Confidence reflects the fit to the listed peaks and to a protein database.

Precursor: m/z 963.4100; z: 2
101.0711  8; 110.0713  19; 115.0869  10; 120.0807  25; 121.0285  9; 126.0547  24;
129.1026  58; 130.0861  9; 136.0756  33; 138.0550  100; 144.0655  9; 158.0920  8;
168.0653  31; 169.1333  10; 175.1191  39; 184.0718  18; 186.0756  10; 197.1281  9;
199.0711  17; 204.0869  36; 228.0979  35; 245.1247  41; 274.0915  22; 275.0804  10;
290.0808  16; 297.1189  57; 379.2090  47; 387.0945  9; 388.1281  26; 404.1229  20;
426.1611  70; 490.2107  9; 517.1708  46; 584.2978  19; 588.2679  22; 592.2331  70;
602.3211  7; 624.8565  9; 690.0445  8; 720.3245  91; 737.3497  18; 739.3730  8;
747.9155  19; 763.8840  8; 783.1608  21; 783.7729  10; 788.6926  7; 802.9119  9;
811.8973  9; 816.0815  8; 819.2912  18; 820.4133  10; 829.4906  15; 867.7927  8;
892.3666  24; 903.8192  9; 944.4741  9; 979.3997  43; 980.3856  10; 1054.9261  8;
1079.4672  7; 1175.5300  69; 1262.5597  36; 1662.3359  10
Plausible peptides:
1. (+42.01)-ANC(+57.02)EFSPVSGDKPC(+57.02)C(+57.02)R: probable
Modifications: acetylation on the N-terminus, carbamidomethylation on C3, carbamidomethylation on C14 and carbamidomethylation on C15
Mass error: +9.8 ppm
Explained intensity: 36%
Bonds covered: 9 of 15
Taxon: Homo sapiens
Identified fragments: 175.12 is y(1), 592.23 is y(4), 720.32 is y(5), 979.40 is y(8), 490.21 is y(8)++, 1175.53 is y(10), 588.27 is y(10)++, 1262.56 is y(11), 228.10 is b(2), 388.13 is b(3), 517.17 is b(4), 158.09 is y(1)-NH3, 404.12 is int. NC(+57.02)E, 120.08 is imm(F)

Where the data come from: The sample was prepared from Homo sapiens. Recorded for this sample: material: peripheral blood mononuclear cells; treatment: inflammatory stimulation; extract: cytoplasmic protein fraction; method: Q Exactive, shotgun LC-MS/MS. Proteolysis was carried out with trypsin. The method of fragmentation was HCD.